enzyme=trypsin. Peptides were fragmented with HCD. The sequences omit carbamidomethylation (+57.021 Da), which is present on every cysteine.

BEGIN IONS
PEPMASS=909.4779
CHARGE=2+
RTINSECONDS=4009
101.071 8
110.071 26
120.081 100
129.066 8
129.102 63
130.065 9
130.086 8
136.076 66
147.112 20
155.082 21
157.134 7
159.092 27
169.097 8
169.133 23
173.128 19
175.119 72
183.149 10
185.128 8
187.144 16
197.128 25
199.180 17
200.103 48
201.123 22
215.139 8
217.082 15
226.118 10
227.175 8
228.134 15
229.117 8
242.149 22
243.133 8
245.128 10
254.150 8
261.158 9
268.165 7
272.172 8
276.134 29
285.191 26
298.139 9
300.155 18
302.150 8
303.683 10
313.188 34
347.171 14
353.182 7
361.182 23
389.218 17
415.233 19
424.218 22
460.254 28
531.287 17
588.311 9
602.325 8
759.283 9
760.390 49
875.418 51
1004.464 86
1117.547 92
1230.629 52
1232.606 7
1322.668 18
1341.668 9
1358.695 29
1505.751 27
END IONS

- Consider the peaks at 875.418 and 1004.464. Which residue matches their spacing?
  The two peaks differ by 129.046; this matches glutamate (E), residue mass 129.043.

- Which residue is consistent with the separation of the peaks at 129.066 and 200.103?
  The observed gap, 71.037, agrees with the residue mass of alanine (A), 71.037.

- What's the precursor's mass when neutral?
  Computed: 1816.941 Da. Method: (m/z − 1.00728) × 2.

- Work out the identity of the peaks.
  175.12 = y(1), 361.18 = y(3), 531.29 = y(5), 602.33 = y(6), 760.39 = y(8), 875.42 = y(9), 1004.46 = y(10), 1117.55 = y(11), 1230.63 = y(12), 1505.75 = y(14), 129.07 = b(2), 200.10 = b(3), 313.19 = b(4), 460.25 = b(5), 588.31 = b(6), 1358.70 = b(14), 1341.67 = b(14)-NH3, 101.07 = a(2), 285.19 = a(4), 157.13 = AL-CO internal, 185.13 = AL internal, 199.18 = LL-CO internal, 215.14 = LE-CO internal, 227.18 = LL internal, 242.15 = QL internal, 243.13 = LE internal, 261.16 = LF internal, 276.13 = FQ internal, 389.22 = LFQ internal, 120.08 = immonium F

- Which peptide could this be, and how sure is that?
  AGALFQLLEDSAAAVADR (confidence 0.90)

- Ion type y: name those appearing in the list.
  y1, y3, y5, y6, y8, y9, y10, y11, y12 and y14.

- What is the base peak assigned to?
  That's immonium F at m/z 120.081, in other words the immonium ion of phenylalanine.